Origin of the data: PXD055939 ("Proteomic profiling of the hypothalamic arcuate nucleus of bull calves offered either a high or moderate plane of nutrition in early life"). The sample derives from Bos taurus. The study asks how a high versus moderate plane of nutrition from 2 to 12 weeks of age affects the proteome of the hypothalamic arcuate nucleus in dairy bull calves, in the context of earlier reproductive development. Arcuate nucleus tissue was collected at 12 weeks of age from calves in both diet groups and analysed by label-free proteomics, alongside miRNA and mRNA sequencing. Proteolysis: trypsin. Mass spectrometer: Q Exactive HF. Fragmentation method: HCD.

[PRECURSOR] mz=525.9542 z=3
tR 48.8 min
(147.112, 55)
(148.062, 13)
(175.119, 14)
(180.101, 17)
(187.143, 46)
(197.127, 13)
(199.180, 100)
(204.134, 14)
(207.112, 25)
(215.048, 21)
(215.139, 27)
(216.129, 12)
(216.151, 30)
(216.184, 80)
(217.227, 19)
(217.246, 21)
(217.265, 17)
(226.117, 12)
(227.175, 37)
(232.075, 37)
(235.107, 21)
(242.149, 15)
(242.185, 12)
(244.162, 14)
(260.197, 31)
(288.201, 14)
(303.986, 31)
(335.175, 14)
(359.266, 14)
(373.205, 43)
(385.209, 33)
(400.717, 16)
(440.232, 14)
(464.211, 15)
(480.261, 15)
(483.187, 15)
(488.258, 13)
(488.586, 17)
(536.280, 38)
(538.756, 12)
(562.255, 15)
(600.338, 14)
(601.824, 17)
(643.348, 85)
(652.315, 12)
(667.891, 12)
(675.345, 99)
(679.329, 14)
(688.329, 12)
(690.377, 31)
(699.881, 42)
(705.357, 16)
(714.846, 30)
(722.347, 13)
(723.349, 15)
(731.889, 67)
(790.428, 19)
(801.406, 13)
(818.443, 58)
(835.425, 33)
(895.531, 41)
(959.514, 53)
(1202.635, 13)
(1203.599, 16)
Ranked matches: {"ILM(+15.99)DKPEM(+15.99)NIVLK": 0.99}
Modified residues: oxidation on M3 and oxidation on M8
Precursor error: -0.3 ppm
Fragment assignments:
147.112	y1
260.197	y2
359.266	y3
959.514	y8
480.261	y8 2+
1202.635	y10
601.824	y10 2+
675.345	y11 2+
731.889	y12 2+
488.258	y12 3+
227.175	b2
242.185	y2-H2O
643.348	y11-CH4SO 2+
699.881	y12-CH4SO 2+
199.180	a2